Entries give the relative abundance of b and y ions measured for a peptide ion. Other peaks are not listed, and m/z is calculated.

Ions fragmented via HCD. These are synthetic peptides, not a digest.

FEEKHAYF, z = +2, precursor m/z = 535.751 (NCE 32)
166.086, 81 = y1
277.118, 100 = b2
329.150, 47 = y2
336.161, 24 = b5++
371.680, 40 = b6++
453.211, 56 = b7++
462.217, 25 = y7++
537.246, 45 = y4
665.341, 19 = y5
742.352, 99 = b6
794.383, 53 = y6
905.415, 42 = b7
923.426, 68 = y7

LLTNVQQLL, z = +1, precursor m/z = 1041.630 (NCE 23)
245.186, 2 = y2
373.245, 3 = y3
442.266, 4 = b4
501.303, 24 = y4
541.334, 21 = b5
600.372, 5 = y5
669.393, 28 = b6
714.414, 5 = y6
797.452, 61 = b7
815.462, 13 = y7
910.536, 100 = b8
928.546, 1 = y8

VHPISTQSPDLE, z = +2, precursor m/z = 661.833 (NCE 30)
148.060, 35 = y1
237.135, 61 = b2
261.145, 53 = y2
425.725, 11 = b8++
447.271, 21 = b4
473.224, 91 = y4
531.764, 19 = b10++
534.303, 12 = b5
560.256, 20 = y5
588.306, 13 = b11++
763.410, 46 = b7
850.442, 100 = b8
1062.521, 99 = b10
1175.605, 14 = b11

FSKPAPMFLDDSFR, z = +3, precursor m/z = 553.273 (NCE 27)
175.119, 3 = y1
235.108, 3 = b2
314.676, 30 = b6++
322.187, 2 = y2
363.203, 2 = b3
376.682, 9 = y6++
380.197, 9 = b7++
409.219, 16 = y3
450.217, 5 = y7++
453.731, 11 = b8++
510.273, 2 = b9++
524.246, 28 = y4
531.293, 8 = b5
564.263, 6 = y9++
567.786, 1 = b10++
628.345, 2 = b6
639.273, 100 = y5
648.308, 3 = y11++
712.356, 4 = y12++
752.357, 54 = y6
755.872, 4 = y13++
759.386, 38 = b7
899.426, 30 = y7
906.454, 27 = b8
1030.466, 5 = y8
1127.519, 1 = y9

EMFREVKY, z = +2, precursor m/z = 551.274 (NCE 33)
182.081, 73 = y1
261.090, 10 = b2
310.176, 49 = y2
347.155, 2 = b5++
409.245, 8 = y3
421.232, 3 = y6++
460.737, 26 = b7++
486.752, 13 = y7++
564.260, 19 = b4
693.302, 83 = b5
792.371, 100 = b6
841.457, 52 = y6
920.466, 65 = b7
972.497, 9 = y7

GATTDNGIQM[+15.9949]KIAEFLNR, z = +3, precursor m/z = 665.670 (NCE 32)
129.066, 15 = b2
175.119, 13 = y1
230.114, 22 = b3
289.162, 10 = y2
402.246, 11 = y3
495.790, 7 = y8++
549.314, 34 = y4
569.308, 8 = y9++
633.337, 12 = y10++
678.357, 44 = y5
689.879, 5 = y11++
718.390, 28 = y12++
749.394, 100 = y6
775.411, 40 = y13++
832.925, 57 = y14++
862.478, 37 = y7
883.449, 48 = y15++
933.973, 21 = y16++
990.573, 16 = y8
1137.609, 7 = y9
1265.667, 5 = y10